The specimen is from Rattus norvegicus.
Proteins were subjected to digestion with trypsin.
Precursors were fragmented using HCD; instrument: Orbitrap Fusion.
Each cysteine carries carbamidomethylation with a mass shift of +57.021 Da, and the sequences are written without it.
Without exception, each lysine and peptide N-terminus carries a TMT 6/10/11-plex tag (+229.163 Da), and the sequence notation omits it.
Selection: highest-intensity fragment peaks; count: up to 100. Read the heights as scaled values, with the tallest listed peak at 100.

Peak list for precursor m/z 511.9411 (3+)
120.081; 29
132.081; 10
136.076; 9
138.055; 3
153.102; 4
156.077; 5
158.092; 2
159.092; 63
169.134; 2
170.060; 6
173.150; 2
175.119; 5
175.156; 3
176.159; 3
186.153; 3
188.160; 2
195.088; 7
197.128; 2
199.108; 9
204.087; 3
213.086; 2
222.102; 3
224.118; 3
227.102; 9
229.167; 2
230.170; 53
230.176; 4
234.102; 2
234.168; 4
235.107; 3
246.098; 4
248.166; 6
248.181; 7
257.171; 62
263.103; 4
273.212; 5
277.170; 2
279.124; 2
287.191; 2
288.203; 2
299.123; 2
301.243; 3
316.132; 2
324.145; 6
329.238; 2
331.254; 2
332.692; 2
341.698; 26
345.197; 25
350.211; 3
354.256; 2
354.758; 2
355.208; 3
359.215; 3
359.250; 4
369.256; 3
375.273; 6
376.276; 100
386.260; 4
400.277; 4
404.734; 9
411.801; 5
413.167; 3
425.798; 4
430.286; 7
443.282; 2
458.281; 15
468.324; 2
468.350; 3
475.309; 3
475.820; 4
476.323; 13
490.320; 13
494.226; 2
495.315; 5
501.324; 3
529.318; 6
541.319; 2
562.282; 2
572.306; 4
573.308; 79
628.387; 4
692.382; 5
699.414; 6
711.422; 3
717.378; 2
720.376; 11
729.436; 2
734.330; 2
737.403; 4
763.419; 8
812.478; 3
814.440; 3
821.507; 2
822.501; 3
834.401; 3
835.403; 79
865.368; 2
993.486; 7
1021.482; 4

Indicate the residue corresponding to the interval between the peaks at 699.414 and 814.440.
The spacing comes out at 115.026. That corresponds to aspartate (D), residue mass 115.027.

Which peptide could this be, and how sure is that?
DLDFDWHK (firm, 99%)

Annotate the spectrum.
* 376.276 = y1
* 573.308 = b3
* 835.403 = b5
* 159.092 = W immonium
* 257.171 = y2++
* 230.170 = intact tag
* 120.081 = F immonium
* 341.698 = y3-NH3++
* 345.197 = b1
* 458.281 = b2
* 720.376 = b4
* 993.486 = a6
* 430.286 = a2
* 324.145 = int. WH
* 699.414 = y3
* 692.382 = a4
* 1021.482 = b6
* 263.103 = int. DF
* 359.250 = y1-NH3
* 814.440 = y4
* 350.211 = y3++
* 235.107 = int. DF-CO

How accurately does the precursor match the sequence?
m/z calculated: 511.9416. Resulting error: -0.9 ppm.

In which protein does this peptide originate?
Dystonin (Dst, A0A8I5ZQD4), residues 1431 to 1438.

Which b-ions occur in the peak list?
b1, b2, b3, b4, b5 and b6.

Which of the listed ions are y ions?
y1, y2, y3 and y4.